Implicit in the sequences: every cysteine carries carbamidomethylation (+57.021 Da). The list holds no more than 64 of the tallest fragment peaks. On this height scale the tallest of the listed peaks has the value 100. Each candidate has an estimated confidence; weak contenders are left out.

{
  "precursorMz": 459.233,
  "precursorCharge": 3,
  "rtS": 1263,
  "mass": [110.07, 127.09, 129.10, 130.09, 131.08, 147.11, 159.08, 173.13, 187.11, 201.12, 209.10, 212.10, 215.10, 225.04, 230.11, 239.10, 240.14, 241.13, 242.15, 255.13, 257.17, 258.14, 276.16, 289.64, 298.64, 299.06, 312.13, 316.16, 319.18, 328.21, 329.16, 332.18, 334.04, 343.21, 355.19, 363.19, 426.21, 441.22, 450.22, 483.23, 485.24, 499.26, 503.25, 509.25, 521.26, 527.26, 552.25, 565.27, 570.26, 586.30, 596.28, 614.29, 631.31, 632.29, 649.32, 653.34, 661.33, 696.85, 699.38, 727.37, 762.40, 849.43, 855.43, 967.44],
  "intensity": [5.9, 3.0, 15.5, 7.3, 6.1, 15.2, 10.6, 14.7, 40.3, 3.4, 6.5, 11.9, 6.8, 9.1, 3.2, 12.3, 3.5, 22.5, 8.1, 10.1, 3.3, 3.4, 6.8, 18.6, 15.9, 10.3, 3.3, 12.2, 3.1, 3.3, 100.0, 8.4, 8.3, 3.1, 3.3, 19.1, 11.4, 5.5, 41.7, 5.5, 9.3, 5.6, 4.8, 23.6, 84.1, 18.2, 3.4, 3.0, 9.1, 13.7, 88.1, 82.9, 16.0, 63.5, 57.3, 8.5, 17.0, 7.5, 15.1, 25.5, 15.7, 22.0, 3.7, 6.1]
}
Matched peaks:
- y_1, 147.11
- y_2, 276.16
- y_3, 363.19
- y_4, 450.22
- y_5, 521.26
- y_6, 649.32
- y_7, 762.40
- y_8, 849.43
- b_3, 329.16
- b_4, 426.21
- b_5, 527.26
- b_6, 614.29
- b_7, 727.37
- b_8, 855.43
- y_1-H2O, 129.10
- y_1-NH3, 130.09
- y_2-H2O, 258.14
- y_5-H2O, 503.25
- y_6-H2O, 631.31
- y_6-NH3, 632.29
- y_6-H2O^2, 316.16
- b_3-NH3, 312.13
- b_5-H2O, 509.25
- b_5-H2O^2, 255.13
- b_6-H2O, 596.28
- b_6-H2O^2, 298.64
- b_7-H2O^2, 355.19
- a_5, 499.26
- a_6, 586.30
- a_7, 699.38
- int AS-CO, 131.08
- int AS, 159.08
- int SL-CO, 173.13
- int SL, 201.12
- int LQ, 242.15
Leading candidate: RGDPTSLQASSEK
Assignment confidence: 0.99
Mods: none
Matched intensity: 77%
Bonds covered: 10 of 12
Protein match: Myocyte-specific enhancer factor 2B (MEF2B, Q02080)
Taxon: Homo sapiens

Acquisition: Sample organism: Homo sapiens. Precursor fragmentation: HCD.